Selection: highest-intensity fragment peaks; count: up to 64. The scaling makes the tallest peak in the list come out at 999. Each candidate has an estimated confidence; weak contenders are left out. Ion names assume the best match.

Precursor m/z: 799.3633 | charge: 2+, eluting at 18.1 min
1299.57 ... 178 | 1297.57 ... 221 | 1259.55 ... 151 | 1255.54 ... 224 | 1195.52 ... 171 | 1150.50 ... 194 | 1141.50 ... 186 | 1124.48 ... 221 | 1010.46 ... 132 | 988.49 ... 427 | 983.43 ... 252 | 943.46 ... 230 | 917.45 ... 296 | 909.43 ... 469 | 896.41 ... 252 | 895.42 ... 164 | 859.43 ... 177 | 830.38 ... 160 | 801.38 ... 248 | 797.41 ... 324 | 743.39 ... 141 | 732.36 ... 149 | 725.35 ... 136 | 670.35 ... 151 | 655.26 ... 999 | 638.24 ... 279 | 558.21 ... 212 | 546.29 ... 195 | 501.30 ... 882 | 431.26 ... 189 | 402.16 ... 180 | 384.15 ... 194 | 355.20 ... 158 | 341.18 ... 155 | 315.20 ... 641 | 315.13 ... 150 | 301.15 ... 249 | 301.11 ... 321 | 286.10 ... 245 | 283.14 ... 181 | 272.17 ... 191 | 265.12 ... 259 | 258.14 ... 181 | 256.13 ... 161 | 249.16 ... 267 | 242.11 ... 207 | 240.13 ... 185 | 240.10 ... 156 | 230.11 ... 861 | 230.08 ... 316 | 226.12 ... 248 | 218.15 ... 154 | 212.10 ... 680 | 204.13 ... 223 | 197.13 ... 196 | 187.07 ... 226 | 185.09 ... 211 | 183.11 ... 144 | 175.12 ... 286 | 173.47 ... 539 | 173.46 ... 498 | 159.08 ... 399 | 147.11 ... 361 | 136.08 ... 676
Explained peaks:
159.08 → b2+
187.07 → y2-NH3+
212.10 → b3-H2O+
230.11 → b3+
283.14 → b4-H2O+
301.15 → b4+
558.21 → y5+
638.24 → y6-NH3+
655.26 → y6+
830.38 → b9+
943.46 → b10+
1150.50 → y11+
1297.57 → y12+
Candidates, best first:
1) TGAAFSTGHIPHGC(cam)AN (good, 90%)
Modified residues: carbamidomethylation on C14
Mass error: +1.1 ppm
Share of listed intensity explained: 27%
Bond coverage: 7 of 15
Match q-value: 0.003
Observed mass: 1596.712 Da
Peptide ends: one end was not made by the enzyme

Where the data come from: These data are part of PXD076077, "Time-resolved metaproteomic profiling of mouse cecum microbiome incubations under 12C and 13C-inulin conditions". Digestion: trypsin. Acquisition details: instrument Orbitrap Fusion, fragmentation HCD.